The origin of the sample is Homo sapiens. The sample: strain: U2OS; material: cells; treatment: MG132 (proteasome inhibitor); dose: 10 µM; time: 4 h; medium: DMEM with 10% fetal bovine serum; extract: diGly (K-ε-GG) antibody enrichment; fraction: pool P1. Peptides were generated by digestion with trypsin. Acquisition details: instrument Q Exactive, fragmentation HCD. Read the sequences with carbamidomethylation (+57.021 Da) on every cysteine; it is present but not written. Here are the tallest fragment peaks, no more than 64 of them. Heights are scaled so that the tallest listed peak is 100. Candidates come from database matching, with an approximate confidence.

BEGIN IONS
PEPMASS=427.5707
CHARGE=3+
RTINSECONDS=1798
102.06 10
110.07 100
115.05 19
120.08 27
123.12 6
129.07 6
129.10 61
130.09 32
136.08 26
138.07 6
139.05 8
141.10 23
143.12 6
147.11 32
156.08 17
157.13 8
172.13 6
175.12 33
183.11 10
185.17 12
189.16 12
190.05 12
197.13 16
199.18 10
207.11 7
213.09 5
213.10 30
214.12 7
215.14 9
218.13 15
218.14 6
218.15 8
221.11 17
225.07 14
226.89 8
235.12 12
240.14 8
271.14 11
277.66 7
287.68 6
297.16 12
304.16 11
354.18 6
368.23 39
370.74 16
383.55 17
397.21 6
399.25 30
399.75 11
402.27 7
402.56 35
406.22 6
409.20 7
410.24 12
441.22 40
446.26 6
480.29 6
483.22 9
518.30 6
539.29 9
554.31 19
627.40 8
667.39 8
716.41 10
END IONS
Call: EK[GG]ELLIHER, high
Modified residues: a diglycine remnant of ubiquitin on K2
Chemical formula: C55H93N17O18
Monoisotopic mass: 1279.6884 Da
Mass error: +1.4 ppm
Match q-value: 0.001
Precursor neutral mass: 1279.690 Da
Assigned peaks: Imm-H at 110.07, y3+ at 441.22, y1+ at 175.12, y4+ at 554.31, y3++ at 221.11, y2+ at 304.16, a1+ at 102.06, b3-H2O+ at 483.22, y5+ at 667.39, y4++ at 277.66, y7-H2O++ at 446.26, b2-H2O+ at 354.18